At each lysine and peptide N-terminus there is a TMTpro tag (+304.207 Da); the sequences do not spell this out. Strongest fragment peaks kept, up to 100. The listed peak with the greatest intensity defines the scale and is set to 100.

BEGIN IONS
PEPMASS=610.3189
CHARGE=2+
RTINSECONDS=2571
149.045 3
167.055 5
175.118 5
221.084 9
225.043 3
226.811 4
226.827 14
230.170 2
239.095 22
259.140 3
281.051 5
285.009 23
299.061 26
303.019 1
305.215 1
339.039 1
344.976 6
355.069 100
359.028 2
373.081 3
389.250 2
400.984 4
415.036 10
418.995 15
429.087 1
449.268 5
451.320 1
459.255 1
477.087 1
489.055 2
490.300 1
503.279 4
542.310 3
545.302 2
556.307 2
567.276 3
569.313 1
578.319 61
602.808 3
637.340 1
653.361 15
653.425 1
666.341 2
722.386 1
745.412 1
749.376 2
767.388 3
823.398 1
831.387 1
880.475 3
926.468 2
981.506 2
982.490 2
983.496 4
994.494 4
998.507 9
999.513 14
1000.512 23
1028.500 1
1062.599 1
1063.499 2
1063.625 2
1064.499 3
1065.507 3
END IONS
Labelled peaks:
ion	m/z
y1 +R	175.118
y3 +LT	389.250
y4 +T	490.300
y5 +Y	653.361
b2 +M[+15.9949]D	567.276
b4 +YT	831.387
y2-NH3	259.140
b2-CH4SO	503.279
b3-CH4SO	666.341
b4-CH4SO	767.388
b5-CH4SO	880.475
b5-H2O	926.468
precursor-CH4SO++	578.319
intact tag	305.215
Assignment: M[+15.9949]DYTLTR
Certainty: 0.90
Modified residues: oxidation on M1 | Elemental formula: C46[13C]7H87N11[15N]2O17S | Monoisotopic mass: 1218.6239 Da | Error: -0.5 ppm | Explained intensity: 23% | Bond coverage: 4 of 6 | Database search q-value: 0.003 | Stretches of unproven order: M1-D2, L5-T6

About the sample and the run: Proteins were digested with trypsin. Spectra from Orbitrap Fusion Lumos.